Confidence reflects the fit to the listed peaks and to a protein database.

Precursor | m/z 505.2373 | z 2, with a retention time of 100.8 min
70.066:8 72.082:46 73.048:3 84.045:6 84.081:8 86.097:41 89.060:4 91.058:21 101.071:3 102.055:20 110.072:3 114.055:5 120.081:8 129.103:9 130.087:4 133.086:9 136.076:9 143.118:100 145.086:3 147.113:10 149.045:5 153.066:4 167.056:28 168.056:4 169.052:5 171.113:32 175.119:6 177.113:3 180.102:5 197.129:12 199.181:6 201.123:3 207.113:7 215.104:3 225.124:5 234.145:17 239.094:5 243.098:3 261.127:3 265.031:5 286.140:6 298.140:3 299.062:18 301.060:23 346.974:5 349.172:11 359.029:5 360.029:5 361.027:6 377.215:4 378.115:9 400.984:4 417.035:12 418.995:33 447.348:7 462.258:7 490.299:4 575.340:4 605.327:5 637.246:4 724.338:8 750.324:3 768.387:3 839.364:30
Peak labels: 143.118 a2, 72.082 V immonium, 86.097 L/I immonium, 171.113 b2, 839.364 y7, 234.145 y2, 349.172 y3, 147.113 y1, 378.115 DC(mmts)L internal, 129.103 y1-H2O, 84.081 K-NH3 immonium, 724.338 y6, 462.258 y4, 286.140 b3, 265.031 DC(mmts) internal, 130.087 y1-NH3, 575.340 y5, 215.104 VD internal
Peptide candidates:
- AVDC(mmts)LLDSK	almost certain
Mods: methylthio (MMTS) blocking on C4
Chemical formula: C41H72N10O15S2
Calculated mass: 1008.4620 Da
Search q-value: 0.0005

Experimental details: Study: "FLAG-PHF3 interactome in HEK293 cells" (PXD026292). The biological source of the sample is Homo sapiens. Recorded for this sample: strain: HEK293T; material: cells (anti-FLAG immunoprecipitate); time: 48 h after transfection. The sample was digested using trypsin. Instrument = Q Exactive; fragmentation = HCD.